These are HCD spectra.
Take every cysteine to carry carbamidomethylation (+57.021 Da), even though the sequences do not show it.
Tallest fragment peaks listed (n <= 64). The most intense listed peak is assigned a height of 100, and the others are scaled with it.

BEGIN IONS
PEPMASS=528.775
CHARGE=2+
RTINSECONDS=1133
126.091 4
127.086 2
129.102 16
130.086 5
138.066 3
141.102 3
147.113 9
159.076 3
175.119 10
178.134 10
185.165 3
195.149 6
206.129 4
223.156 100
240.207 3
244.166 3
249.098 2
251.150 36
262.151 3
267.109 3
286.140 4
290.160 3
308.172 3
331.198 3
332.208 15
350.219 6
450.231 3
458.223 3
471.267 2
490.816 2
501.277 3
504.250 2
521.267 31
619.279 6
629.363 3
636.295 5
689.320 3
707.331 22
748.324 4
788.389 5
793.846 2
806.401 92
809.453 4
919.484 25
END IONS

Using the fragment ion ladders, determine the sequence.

The precursor m/z of 528.775 at charge 2+ translates to a neutral mass of 1055.535 Da.

y ions in order from the C-terminus, measured from water plus a proton (19.018):
y1 175.119: +156.101 = R
y2 262.151: +87.032 = S
y4 450.231: +188.080 = a gap consistent with G + M, or S + T
y5 521.267: +71.036 = A
y6 636.295: +115.028 = D
y7 707.331: +71.036 = A
y8 806.401: +99.070 = V
y9 919.484: +113.083 = L/I
From the last y ion to the whole peptide (MH+): 137.06 = H

b-ion series, N-terminus onward, starting at 1.007 (a proton):
b2 251.150: +250.143 = a gap consistent with H + L/I
b3 350.219: +99.069 = V

Partial sequence: HLVADA{188.080}SR. Any L could be I.

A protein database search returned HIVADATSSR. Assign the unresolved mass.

- TS: calculated 188.080, observed 188.080
The whole peptide comes to 1055.536 Da, against 1055.535 measured.

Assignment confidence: almost certain
Peak identities: [(175.119, "y1"), (262.151, "y2"), (450.231, "y4"), (521.267, "y5"), (636.295, "y6"), (707.331, "y7"), (806.401, "y8"), (919.484, "y9"), (251.150, "b2"), (350.219, "b3"), (689.320, "y7-H2O"), (788.389, "y8-H2O"), (332.208, "b3-H2O"), (223.156, "a2"), (286.140, "internal VAD")]